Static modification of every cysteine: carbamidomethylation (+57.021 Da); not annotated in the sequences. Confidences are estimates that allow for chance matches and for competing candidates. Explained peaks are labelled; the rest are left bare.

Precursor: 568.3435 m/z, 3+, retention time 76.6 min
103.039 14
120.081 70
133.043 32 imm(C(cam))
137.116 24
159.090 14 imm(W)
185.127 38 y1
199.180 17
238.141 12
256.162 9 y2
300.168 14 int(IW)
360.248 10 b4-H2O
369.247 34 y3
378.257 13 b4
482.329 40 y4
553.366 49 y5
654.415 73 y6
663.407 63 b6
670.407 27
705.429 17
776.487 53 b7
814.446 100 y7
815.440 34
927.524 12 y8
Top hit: AGK[Label:13C(6)15N(2)]IWVLICTALLAR[Label:13C(6)15N(4)]
Estimated probability: 99%
PTMs: a heavy SILAC label on K3 and a heavy SILAC label on R15 | Calculated mass: 1702.0083 Da | Precursor error: +0.2 ppm | Share of listed intensity explained: 72% | Backbone bonds with an ion: 10 of 14 | Protein: Probable ATP-dependent RNA helicase DDX52 (DDX52, Q9Y2R4) | Measured neutral mass: 1702.009 Da | Order not fixed by the main ion series: A1-I4, W5-V6

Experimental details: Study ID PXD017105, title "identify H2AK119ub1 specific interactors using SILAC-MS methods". The sample material stems from Homo sapiens. Conditions of this sample: strain: HEK293T; material: nuclear extract pull-down; extract: mononucleosome pull-down, in-gel digest; bait: H2AK119ub1 mononucleosome and unmodified H2A mononucleosome mixed. The proteins were cleaved with trypsin. How were the spectra acquired? On Q Exactive, using HCD.